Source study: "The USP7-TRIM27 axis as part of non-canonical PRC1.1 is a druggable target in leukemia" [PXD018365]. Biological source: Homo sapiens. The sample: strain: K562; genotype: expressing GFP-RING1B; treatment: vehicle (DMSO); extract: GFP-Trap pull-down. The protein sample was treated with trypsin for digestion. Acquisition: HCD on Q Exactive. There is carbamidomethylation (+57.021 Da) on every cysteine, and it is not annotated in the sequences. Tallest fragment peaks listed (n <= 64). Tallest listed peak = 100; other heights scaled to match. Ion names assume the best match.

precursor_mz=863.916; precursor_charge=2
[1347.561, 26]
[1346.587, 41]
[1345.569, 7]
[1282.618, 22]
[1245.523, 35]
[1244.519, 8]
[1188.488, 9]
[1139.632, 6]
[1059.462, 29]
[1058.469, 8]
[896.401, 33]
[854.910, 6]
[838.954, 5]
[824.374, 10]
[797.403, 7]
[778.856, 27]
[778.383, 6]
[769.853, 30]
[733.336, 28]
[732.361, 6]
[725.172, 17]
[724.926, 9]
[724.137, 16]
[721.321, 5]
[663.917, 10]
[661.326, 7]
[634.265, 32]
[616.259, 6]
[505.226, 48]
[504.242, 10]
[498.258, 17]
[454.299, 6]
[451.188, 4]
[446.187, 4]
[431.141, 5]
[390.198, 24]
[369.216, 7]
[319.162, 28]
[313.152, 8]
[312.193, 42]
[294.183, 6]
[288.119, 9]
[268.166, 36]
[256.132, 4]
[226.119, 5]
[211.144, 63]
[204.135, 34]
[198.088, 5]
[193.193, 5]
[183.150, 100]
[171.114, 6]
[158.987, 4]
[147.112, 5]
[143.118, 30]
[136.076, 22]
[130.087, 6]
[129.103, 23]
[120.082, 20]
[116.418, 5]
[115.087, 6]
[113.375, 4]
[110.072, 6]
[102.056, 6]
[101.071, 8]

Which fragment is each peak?
147.112 = y1 | 204.135 = y2 | 319.162 = y3 | 390.198 = y4 | 505.226 = y5 | 634.265 = y6 | 733.336 = y7 | 896.401 = y8 | 1059.462 = y9 | 1188.488 = y10 | 1245.523 = y11 | 1346.587 = y12 | 778.856 = y14++ | 171.114 = b2 | 268.166 = b3 | 129.103 = y1-H2O | 130.087 = y1-NH3 | 616.259 = y6-H2O | 721.321 = y13-H2O++ | 769.853 = y14-H2O++ | 143.118 = a2 | 854.910 = prec-H2O++ | 183.150 = internal LP-CO | 211.144 = internal LP | 288.119 = internal TGE | 294.183 = internal PLT-H2O | 312.193 = internal PLT | 369.216 = internal PLTG | 431.141 = internal EN[+0.9840]AD | 498.258 = internal PLTGE | 102.056 = immonium E | 136.076 = immonium Y

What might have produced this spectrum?
GLPLTGEYYVEN[+0.9840]ADGK - firm

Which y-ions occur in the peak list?
y1, y2, y3, y4, y5, y6, y7, y8, y9, y10, y11, y12 and y14.

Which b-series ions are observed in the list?
b2 and b3.

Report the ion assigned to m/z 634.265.
For m/z 634.265, the assignment is y6: the last 6 residues (ENADGK), charge 1+.

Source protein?
BCL-6 corepressor (BCOR, Q6W2J9), residues 1376 to 1391.